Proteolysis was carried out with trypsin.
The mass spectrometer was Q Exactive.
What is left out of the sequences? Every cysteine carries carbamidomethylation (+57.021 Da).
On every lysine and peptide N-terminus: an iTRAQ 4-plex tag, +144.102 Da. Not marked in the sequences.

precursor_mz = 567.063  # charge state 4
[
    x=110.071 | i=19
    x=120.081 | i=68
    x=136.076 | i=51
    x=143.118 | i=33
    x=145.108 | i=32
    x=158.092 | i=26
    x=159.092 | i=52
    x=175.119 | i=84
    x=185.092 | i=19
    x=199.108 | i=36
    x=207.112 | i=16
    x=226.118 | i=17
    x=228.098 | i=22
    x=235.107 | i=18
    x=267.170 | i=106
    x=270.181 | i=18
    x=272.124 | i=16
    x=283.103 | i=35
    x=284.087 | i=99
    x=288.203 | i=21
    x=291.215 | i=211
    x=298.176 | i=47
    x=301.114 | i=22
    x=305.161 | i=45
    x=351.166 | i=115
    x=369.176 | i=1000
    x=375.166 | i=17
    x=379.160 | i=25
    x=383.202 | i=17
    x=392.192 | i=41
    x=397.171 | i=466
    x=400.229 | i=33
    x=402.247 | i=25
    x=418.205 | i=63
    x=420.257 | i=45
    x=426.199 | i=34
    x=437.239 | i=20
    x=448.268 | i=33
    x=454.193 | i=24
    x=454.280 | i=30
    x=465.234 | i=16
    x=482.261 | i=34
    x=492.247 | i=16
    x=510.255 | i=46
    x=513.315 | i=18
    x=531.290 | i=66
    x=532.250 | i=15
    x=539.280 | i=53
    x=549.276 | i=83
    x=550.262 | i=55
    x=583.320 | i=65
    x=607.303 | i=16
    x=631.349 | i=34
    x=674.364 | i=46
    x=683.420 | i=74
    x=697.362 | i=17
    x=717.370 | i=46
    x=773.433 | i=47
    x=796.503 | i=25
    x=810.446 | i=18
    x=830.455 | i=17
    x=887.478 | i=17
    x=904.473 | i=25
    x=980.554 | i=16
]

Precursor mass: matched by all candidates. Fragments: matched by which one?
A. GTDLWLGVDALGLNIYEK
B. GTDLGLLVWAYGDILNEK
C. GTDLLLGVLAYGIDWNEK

Final answer: A, GTDLWLGVDALGLNIYEK. Matched b and y ions: 10 for A, 4 for B and 4 for C.

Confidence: confident, 99%
Explained peaks: 136.076: Imm-Y, 145.108: intact tag, 159.092: Imm-W, 291.215: y1, 402.247: y2-H2O, 418.205: b3, 420.257: y2, 482.261: y7-NH3++, 531.290: b4, 583.320: y3, 631.349: y10-H2O++, 717.370: b5, 810.446: y5, 830.455: b6, 887.478: b7, 980.554: y7